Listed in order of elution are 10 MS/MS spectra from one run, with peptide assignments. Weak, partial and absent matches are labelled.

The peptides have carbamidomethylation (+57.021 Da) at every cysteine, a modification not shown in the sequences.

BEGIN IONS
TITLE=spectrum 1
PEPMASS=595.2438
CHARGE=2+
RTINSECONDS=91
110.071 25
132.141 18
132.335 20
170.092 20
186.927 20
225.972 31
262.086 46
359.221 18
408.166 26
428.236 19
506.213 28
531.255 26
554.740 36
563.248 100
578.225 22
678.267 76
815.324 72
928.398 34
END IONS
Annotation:
mz,ion
506.213,y4+
678.267,y6+ +GD
815.324,y7+ +H
408.166,y7++
928.398,y8+ +L
262.086,b2+ +NM(ox)
563.248,p-CH4SO++
110.071,imm H
Putative peptide: NM(ox)LHGDGCNR (confidence 85%)
Molecular formula: C44H72N18O17S2
Precursor mass error: -2.8 ppm
Intensity explained: 64%
Bonds covered: 4 of 9
Neutral mass: 1188.473 Da

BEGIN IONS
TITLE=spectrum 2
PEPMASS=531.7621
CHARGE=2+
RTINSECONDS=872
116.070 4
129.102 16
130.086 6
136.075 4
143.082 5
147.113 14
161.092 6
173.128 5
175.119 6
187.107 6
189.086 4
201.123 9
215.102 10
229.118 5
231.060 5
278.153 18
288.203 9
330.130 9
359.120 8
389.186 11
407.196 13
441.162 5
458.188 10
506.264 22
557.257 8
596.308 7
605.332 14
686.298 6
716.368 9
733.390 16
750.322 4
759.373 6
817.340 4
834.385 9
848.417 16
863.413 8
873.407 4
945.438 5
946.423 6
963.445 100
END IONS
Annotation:
mz,ion
147.113,y1+ +K
278.153,y2+ +M
506.264,y4+ +EV
557.257,b6+
686.298,b7+ +E
129.102,y1-H2O+
130.086,y1-NH3+
716.368,y6-H2O+
Putative peptide: SGPSLDEVMK (confidence 80%)
Neutral mass: 1061.510 Da

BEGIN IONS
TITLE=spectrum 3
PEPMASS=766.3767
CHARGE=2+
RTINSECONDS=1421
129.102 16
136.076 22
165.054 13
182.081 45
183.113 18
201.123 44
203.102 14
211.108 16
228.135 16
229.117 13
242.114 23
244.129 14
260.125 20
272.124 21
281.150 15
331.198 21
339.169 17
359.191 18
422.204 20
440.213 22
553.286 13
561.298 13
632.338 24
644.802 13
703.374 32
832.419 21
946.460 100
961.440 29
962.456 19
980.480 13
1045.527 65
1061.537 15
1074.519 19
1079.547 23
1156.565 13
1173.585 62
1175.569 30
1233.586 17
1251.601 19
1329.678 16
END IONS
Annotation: no ion series assigned
Putative peptide: no peptide assigned
Neutral mass: 1530.739 Da

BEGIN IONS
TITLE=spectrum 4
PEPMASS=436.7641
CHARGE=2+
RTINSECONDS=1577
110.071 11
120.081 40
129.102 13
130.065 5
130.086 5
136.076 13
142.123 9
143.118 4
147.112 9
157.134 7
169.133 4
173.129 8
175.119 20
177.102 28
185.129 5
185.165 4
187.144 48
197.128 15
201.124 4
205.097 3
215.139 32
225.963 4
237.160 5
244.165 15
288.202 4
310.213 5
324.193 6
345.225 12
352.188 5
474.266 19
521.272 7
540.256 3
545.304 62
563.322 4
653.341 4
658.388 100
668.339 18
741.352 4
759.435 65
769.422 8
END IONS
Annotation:
mz,ion
175.119,y1+ +R
288.202,y2+ +L
345.225,y3+ +G
474.266,y4+ +E
545.304,y5+ +A
658.388,y6+ +I
759.435,y7+ +T
215.139,b2+ +IT
197.128,b2-H2O+
310.213,b3-H2O+
187.144,a2+
157.134,int IA-CO
185.129,int IA
Putative peptide: ITIAEGLR (confidence 99%)
Molecular formula: C38H69N11O12
Precursor mass error: +1.1 ppm
Intensity explained: 62%
Bonds covered: 7 of 7
Neutral mass: 871.514 Da

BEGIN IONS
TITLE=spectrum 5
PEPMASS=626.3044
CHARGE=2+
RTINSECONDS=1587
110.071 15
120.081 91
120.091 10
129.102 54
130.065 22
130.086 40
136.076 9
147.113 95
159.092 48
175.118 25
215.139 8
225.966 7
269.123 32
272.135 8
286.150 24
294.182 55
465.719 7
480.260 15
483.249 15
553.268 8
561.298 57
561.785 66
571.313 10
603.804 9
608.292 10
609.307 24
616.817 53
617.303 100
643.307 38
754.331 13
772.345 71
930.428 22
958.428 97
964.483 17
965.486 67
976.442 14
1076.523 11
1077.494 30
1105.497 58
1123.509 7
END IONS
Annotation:
mz,ion
147.113,y1+ +K
294.182,y2+ +F
480.260,y3+ +W
609.307,y4+ +E
561.785,y8++
643.307,b5+
772.345,b6+ +E
958.428,b7+ +W
1105.497,b8+ +F
129.102,y1-H2O+
130.086,y1-NH3+
553.268,y8-NH3++
754.331,b6-H2O+
215.139,a2+
930.428,a7+
1077.494,a8+
617.303,p-H2O++
286.150,int RE
120.081,imm F
159.092,imm W
Putative peptide: EIREDEWFK (confidence 90%)
Molecular formula: C57H82N14O18
Precursor mass error: +0.9 ppm
Intensity explained: 70%
Bonds covered: 5 of 8
Neutral mass: 1250.594 Da

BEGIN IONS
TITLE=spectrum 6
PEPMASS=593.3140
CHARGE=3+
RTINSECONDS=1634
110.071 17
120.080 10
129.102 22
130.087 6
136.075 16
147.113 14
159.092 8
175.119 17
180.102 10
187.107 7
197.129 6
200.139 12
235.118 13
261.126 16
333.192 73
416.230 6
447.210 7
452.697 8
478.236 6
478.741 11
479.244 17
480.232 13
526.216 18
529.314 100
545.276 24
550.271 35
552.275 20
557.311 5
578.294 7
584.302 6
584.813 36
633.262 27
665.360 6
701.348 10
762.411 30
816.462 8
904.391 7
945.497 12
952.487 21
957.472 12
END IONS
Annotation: no ion series assigned
Putative peptide: unassigned
Neutral mass: 1776.920 Da

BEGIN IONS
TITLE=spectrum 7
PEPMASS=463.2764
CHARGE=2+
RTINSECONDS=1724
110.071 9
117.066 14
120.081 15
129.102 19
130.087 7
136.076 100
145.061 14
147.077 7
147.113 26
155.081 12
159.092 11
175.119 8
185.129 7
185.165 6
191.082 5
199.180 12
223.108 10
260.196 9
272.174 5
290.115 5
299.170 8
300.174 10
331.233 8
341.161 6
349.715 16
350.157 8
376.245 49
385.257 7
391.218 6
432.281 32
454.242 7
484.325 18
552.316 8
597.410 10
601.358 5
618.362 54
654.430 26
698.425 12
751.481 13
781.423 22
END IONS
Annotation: no ion series assigned
Putative peptide: not identified
Neutral mass: 924.538 Da

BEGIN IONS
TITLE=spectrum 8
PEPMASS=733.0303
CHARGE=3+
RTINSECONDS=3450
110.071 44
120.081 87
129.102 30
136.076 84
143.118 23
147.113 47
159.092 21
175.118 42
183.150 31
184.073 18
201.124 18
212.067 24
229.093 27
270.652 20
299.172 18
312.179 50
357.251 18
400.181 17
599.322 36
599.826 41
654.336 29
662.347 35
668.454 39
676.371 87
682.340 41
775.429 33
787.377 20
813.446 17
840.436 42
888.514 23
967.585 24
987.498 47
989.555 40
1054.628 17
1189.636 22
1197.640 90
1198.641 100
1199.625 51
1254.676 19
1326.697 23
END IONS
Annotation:
mz,ion
147.113,y1+ +K
1198.641,y11+
599.826,y11++
1326.697,y12+ +Q
129.102,y1-H2O+
136.076,imm Y
Putative peptide: EDNQDRLQSAASLKAYM(ox)LK (confidence 30%)
Neutral mass: 2196.069 Da

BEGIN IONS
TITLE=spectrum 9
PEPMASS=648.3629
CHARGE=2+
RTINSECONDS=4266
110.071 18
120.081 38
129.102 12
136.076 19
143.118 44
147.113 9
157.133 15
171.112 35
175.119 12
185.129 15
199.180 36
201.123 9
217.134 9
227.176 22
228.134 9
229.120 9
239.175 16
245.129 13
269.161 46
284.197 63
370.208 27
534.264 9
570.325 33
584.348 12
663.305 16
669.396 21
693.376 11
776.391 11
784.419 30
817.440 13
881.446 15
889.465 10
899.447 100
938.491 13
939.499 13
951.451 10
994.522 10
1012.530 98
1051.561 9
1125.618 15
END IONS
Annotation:
mz,ion
147.113,y1+ +K
1012.530,y9+
185.129,b2+ +IA
284.197,b3+ +V
129.102,y1-H2O+
994.522,y9-H2O+
817.440,b8-NH3+
157.133,a2+
Putative peptide: IAVPEPLNISDK (confidence 35%)
Neutral mass: 1294.711 Da

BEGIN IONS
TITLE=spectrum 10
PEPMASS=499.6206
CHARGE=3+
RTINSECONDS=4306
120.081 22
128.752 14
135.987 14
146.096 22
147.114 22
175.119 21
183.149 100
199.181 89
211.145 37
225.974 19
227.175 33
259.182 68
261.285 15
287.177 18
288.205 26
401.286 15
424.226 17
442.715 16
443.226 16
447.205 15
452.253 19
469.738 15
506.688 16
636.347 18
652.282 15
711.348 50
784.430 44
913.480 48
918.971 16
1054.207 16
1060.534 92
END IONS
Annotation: no ion series assigned
Putative peptide: no peptide assigned
Neutral mass: 1495.840 Da

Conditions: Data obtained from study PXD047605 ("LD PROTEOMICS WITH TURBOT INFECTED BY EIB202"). Sample source (organism): Scophthalmus maximus. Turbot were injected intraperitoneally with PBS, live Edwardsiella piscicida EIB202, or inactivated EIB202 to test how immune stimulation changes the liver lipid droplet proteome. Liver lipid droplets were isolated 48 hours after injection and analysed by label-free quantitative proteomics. Conditions of this sample: material: liver lipid droplets; time: 48 hours post-injection; treatment: PBS injection (control). Digestion of the proteins employed trypsin. Instrument: Q Exactive HF, HCD.